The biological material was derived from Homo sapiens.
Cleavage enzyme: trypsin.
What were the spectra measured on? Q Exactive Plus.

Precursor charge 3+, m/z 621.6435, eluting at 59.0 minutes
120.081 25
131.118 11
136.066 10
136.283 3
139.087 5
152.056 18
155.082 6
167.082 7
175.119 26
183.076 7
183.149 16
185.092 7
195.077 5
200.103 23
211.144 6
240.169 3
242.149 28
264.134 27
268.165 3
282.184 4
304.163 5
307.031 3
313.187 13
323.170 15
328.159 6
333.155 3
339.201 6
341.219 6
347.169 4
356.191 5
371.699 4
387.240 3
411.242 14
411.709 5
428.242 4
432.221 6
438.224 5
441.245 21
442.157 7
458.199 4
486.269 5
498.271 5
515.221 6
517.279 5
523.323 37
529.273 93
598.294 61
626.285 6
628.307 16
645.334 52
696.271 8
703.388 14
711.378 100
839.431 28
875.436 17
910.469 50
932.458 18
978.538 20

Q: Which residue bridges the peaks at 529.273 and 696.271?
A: The gap comes to 166.998. The residue that fits is serine (S) with phosphorylation, residue mass 166.998.

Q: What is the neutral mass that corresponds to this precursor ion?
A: Take the m/z, subtract 1.00728, multiply what remains by 3, and you get 1861.909 Da.

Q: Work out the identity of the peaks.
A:
175.119,y1
304.163,y2
432.221,y3
529.273,y4
696.271,y5
242.149,b2
313.187,b3
441.245,b4
645.334,b6
598.294,y5-H3PO4
711.378,y6-H3PO4
356.191,y6-H3PO4(2+)
839.431,y7-H3PO4
910.469,y8-H3PO4
628.307,b6-NH3
155.082,GP internal
183.149,PL-CO internal
200.103,QA internal
211.144,PL internal
268.165,GPL internal
328.159,QAQ internal
333.155,QFG internal
339.201,GPLA internal
347.169,AQF internal
523.323,PLAQL internal
120.081,imm F

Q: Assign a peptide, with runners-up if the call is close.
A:
* IQAQFGPLAQLS(+79.97)PQER: 0.99